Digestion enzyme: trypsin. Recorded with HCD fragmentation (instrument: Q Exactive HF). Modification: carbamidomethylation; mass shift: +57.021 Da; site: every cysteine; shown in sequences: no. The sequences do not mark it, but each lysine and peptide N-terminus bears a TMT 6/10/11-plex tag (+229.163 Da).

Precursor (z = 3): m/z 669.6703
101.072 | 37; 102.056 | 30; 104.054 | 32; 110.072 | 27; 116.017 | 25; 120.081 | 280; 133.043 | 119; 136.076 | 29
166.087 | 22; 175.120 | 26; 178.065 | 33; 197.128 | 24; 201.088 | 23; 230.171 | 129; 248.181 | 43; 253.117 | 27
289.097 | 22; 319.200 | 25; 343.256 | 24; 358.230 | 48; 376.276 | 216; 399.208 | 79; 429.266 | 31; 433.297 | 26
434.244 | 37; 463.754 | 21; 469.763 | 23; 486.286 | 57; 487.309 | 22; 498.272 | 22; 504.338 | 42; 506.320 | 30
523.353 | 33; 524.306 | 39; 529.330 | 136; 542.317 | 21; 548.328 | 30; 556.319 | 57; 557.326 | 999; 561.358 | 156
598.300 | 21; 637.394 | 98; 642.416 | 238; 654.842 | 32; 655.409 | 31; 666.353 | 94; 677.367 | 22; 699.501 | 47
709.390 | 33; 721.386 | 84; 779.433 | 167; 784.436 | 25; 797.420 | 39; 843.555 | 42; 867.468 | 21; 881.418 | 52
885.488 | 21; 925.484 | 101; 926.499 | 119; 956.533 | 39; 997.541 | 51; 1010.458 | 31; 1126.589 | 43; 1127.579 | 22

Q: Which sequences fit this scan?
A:
1) LYCLFAECCGQK, probability 99%

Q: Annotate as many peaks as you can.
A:
* 376.276 = y1
* 504.338 = y2
* 561.358 = y3
* 721.386 = y4
* 881.418 = y5
* 1010.458 = y6
* 343.256 = b1
* 506.320 = b2
* 666.353 = b3
* 779.433 = b4
* 926.499 = b5
* 997.541 = b6
* 1126.589 = b7
* 487.309 = y2-NH3
* 101.072 = imm. Q
* 102.056 = imm. E
* 120.081 = imm. F
* 133.043 = imm. C(cam)
* 136.076 = imm. Y
* 230.171 = cleaved tag

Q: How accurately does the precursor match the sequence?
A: The deviation from the calculated m/z of 669.6683 is +3.0 ppm.